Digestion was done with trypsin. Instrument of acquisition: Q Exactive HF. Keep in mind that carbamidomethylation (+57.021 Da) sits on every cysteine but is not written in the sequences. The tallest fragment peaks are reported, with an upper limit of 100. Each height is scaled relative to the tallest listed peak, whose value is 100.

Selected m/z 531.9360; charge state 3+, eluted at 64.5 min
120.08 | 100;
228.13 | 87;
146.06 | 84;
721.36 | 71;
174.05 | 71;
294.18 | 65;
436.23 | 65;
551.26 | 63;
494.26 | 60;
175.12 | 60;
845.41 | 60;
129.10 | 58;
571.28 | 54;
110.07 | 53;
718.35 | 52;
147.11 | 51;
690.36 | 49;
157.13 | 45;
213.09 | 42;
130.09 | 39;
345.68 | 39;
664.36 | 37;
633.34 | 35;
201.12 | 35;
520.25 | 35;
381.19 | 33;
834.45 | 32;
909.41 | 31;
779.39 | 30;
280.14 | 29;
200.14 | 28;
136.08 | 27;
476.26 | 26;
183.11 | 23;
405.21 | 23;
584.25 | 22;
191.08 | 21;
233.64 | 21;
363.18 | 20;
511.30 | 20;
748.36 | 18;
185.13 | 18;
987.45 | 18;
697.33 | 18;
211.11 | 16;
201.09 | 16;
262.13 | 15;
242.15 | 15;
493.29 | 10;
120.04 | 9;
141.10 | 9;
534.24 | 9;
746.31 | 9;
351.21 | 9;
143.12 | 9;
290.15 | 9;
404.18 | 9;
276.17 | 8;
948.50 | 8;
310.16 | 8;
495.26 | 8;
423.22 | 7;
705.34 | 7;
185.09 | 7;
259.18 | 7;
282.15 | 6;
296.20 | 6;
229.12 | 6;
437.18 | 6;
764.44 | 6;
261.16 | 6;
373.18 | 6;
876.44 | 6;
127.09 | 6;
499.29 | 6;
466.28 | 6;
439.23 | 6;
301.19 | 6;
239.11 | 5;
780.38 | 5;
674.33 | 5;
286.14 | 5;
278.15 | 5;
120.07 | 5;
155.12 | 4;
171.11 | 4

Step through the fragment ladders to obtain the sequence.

The precursor ion at m/z 531.9360 carries charge 3+, so its neutral mass is 1592.786 Da.

y ladder, starting at 19.018 for water plus a proton, read from the C-terminus:
y1 147.11: +128.09 = K
y2 294.18: +147.07 = F
y3 423.22: +129.04 = E
y4 494.26: +71.04 = A
y6 664.36: +170.10 = a gap that could be A + V, or G + L/I
y7 779.39: +115.03 = D
y8 876.44: +97.05 = P
MH+ - last y ion: 717.35 = residues left unassigned

The b ladder begins at 1.007 (a proton) and is read from the N-terminus:
b2 185.13: +184.12 = a gap that could be A + L/I
b? 571.28: +386.15 = residues left unassigned
b? 718.35: +147.07 = F
b? 987.45: +269.10 = residues left unassigned

The complement of y 664.36 lies 57.01 from b 987.45: G
The complement of y 494.26 lies 113.09 from b 987.45: L/I

These singly charged ions give only part of the sequence: <184.12><386.15>FPDGLAEFK. Read L as L or I.

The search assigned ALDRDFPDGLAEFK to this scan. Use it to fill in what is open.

Gap 184.12 -> AL (184.121)
Gap 386.15 -> DRD (386.155)
The peptide's calculated mass is 1592.783 Da.

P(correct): 0.99
Matched peaks: 120.08 (imm. F), 294.18 (y(2)), 494.26 (y(4)), 129.10 (y(1)-H2O), 571.28 (b(5)), 718.35 (b(6)), 147.11 (y(1)), 690.36 (a(6)), 157.13 (a(2)), 130.09 (y(1)-NH3), 664.36 (y(6)), 779.39 (y(7)), 405.21 (y(3)-H2O), 185.13 (b(2)), 987.45 (b(9)), 242.15 (int. GLA), 276.17 (y(2)-H2O), 423.22 (y(3)), 705.34 (y(12)++), 282.15 (b(3)-H2O), 876.44 (y(8)), 439.23 (b(4)-NH3), 286.14 (int. DGL)